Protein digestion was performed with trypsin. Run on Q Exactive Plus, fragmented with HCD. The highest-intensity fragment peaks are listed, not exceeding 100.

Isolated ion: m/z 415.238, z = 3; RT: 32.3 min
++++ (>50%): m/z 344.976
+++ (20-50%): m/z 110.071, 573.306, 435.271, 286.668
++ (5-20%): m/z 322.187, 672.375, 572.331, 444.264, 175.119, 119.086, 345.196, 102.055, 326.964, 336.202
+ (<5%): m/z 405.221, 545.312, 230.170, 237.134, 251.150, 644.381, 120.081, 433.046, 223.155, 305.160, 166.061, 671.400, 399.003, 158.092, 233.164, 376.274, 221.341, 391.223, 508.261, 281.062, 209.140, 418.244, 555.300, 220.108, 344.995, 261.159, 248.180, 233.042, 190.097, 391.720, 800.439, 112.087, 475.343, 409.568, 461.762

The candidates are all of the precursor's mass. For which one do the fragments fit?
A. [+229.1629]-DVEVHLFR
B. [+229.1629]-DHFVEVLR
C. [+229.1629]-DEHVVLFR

The answer is A.

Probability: 0.99
Peak labels:
ion	m/z
Imm-E	102.055
Imm-H	110.071
Imm-R-NH3	112.087
Imm-F	120.081
y1-NH3	158.092
y1	175.119
internal VH-CO	209.140
internal HL-CO	223.155
intact tag	230.170
internal LF-CO	233.164
internal VH	237.134
internal HL	251.150
internal LF	261.159
y4++	286.668
y2-NH3	305.160
y2	322.187
y5++	336.202
b1	345.196
y6-H2O++	391.720
b5++	405.221
y3-NH3	418.244
y3	435.271
b2	444.264
b6++	461.762
a3	545.312
b3-H2O	555.300
y4	572.331
b3	573.306
a4	644.381
y5	671.400
b4	672.375
y6	800.439